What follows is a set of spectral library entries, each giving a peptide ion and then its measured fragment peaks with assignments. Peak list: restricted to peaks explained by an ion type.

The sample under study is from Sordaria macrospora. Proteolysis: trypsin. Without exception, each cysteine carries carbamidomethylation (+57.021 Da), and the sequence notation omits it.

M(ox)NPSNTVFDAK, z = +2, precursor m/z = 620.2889
(120.081 133)(immonium F) (129.102 618)(y1-H2O) (130.086 96)(y1-NH3)
(147.112 182)(y1) (185.092 22)(internal PS) (198.087 176)(b2-CH4SO)
(200.138 21)(y2-H2O) (201.123 23)(y2-NH3) (218.150 312)(y2)
(245.058 155)(b2-NH3) (262.085 438)(b2) (299.135 22)(internal NPS)
(333.175 121)(y3) (342.110 30)(b3-NH3) (400.182 47)(internal PSNT)
(480.245 264)(y4) (481.237 49)(y9-NH3(2+)) (489.744 125)(y9(2+))
(499.248 40)(internal PSNTV) (579.306 50)(y5) (588.282 29)(precursor-CH4SO(2+))
(611.775 130)(precursor-NH3(2+)) (680.355 125)(y6) (794.396 105)(y7)
(881.432 269)(y8) (960.465 34)(y9-H2O) (978.492 999)(y9)
(1092.518 40)(y10)
Certainty: secure, 99%

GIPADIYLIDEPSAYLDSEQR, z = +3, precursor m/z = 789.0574
(169.097 52)(internal PA) (171.112 36)(b2) (175.119 113)(y1)
(183.149 17)(internal IP-CO) (185.092 59)(internal PS) (201.124 29)(internal DI-CO)
(211.144 17)(internal IP) (217.082 28)(internal SE) (229.118 98)(internal DI)
(238.118 124)(internal PSA-H2O) (245.076 107)(internal DE) (249.161 89)(internal IY-CO)
(256.130 35)(internal PSA) (277.154 111)(internal IY) (284.124 344)(internal PAD)
(286.150 14)(y2-NH3) (303.177 121)(y2) (358.159 22)(internal IDE)
(390.238 16)(internal IYL) (392.183 42)(internal DIY) (397.209 157)(internal IPAD)
(419.193 25)(internal PSAY) (432.221 41)(y3) (436.222 23)(b5-H2O)
(454.231 48)(b5) (502.219 20)(y4-NH3) (505.266 58)(internal DIYL)
(519.252 369)(y4) (532.273 103)(internal PSAYL) (539.321 14)(a6)
(560.270 284)(internal PADIY) (567.308 47)(b6) (634.280 665)(y5)
(673.353 374)(internal PADIYL) (702.378 23)(a7) (712.371 16)(b7-H2O)
(730.373 73)(b7) (747.361 572)(y6) (843.455 46)(b8)
(910.426 642)(y7) (981.458 352)(y8) (1068.495 327)(y9)
(1147.534 100)(y10-H2O) (1165.550 999)(y10) (1294.579 83)(y11)
(1409.609 109)(y12) (1410.622 127)(y12+i)
Certainty: secure, 99%

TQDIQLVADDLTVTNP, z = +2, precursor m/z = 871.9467
(212.102 253)(b2-H2O) (213.086 235)(b2-NH3) (302.098 169)(internal ADD)
(314.134 101)(y3-NH3) (331.161 148)(y3) (341.218 103)(internal QLV)
(345.140 864)(b3) (357.177 999)(internal QDI) (413.202 129)(y4-NH3)
(415.182 92)(internal ADDL) (430.229 283)(y4) (458.226 367)(b4)
(514.249 141)(y5-NH3) (568.270 70)(b5-H2O) (586.281 301)(b5)
(681.361 282)(b6-H2O) (682.339 95)(b6-NH3) (699.367 544)(b6)
(780.427 202)(b7-H2O) (781.411 123)(b7-NH3) (798.438 616)(b7)
(851.459 67)(b8-H2O) (869.461 148)(b8) (1099.528 397)(b10)
(1212.602 141)(b11) (1295.647 326)(b12-H2O)
Certainty: secure, 99%